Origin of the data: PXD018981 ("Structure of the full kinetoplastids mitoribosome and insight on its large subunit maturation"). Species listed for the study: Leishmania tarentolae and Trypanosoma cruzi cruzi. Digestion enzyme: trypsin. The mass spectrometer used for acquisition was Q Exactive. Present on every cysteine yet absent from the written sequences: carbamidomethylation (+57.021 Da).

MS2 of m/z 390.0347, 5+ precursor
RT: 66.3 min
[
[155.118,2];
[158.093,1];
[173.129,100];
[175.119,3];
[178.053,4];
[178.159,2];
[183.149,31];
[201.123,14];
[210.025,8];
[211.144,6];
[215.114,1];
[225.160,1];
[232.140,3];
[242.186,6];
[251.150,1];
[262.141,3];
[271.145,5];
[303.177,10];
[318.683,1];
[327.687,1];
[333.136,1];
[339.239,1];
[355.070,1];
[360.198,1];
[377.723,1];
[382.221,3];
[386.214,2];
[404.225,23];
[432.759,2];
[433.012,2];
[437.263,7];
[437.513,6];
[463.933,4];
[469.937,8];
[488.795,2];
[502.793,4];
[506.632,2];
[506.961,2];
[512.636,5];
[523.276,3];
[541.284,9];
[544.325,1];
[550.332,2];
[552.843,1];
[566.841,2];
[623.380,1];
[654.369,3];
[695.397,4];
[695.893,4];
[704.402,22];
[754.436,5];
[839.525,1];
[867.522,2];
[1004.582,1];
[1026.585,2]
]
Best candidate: TVPLKPQRPFKLHTAGR
Certainty: 0.99
Formula: C89H148N28O21 | Theoretical neutral mass: 1945.1374 Da | Error: -0.1 ppm | Explained intensity: 82% | Backbone bonds with an ion: 11 of 16 | Order not shown by the fragments: T1-V2, P6-R8, P9-K11
Explained peaks: y_1-NH3 at 158.093; a_2 at 173.129; y_1 at 175.119; int PL-CO at 183.149; b_2 at 201.123; int PL at 211.144; y_2-NH3 at 215.114; y_2 at 232.140; int LK at 242.186; int LH at 251.150; y_5-H2O²⁺ at 262.141; y_5²⁺ at 271.145; y_3 at 303.177; y_6-H2O²⁺ at 318.683; y_6²⁺ at 327.687; int PLK at 339.239; int PQR at 382.221; y_4-H2O at 386.214; y_4 at 404.225; y_12³⁺ at 469.937; y_13³⁺ at 512.636; y_5-H2O at 523.276; y_5 at 541.284; y_14³⁺ at 550.332; y_6 at 654.369; y_12-H2O²⁺ at 695.397; y_12-NH3²⁺ at 695.893; y_12²⁺ at 704.402; int PQRPFK at 754.436; y_9 at 1026.585